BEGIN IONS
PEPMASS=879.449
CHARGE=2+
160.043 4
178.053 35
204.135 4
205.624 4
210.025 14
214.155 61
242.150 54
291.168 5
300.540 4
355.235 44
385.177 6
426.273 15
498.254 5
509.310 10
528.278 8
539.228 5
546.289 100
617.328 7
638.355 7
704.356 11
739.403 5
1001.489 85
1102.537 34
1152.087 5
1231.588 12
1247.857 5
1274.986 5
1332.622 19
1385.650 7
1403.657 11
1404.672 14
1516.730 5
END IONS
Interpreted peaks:
mz,ion
204.135,y2
214.155,a2
242.150,b2
291.168,y3
355.235,b3
426.273,b4
509.310,b5-H2O
528.278,y6-H2O
546.289,y6
617.328,y7
638.355,b6-H2O
704.356,y8
739.403,b7-H2O
1001.489,y11
1102.537,y12
1231.588,y13
1332.622,y14
1385.650,y15-H2O
1403.657,y15
1516.730,y16
Best match: [+57.0215]-ALLATETPEASAPGTSGK
Probability: 70%
Precursor neutral mass: 1756.883 Da

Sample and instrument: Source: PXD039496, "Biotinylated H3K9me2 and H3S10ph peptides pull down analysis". This one is from Mus musculus. Experimental condition: strain: EGFP-SSC cell line; material: spermatogonial stem cell lysate; treatment: H3S10ph peptide bait; time: 48 h differentiation co-culture; extract: biotin-streptavidin peptide pull-down, on-bead digest. The protein sample was treated with trypsin for digestion. MS/MS acquired on Orbitrap Fusion Lumos. The software merged each recognised isotope cluster into one peak at charge 1.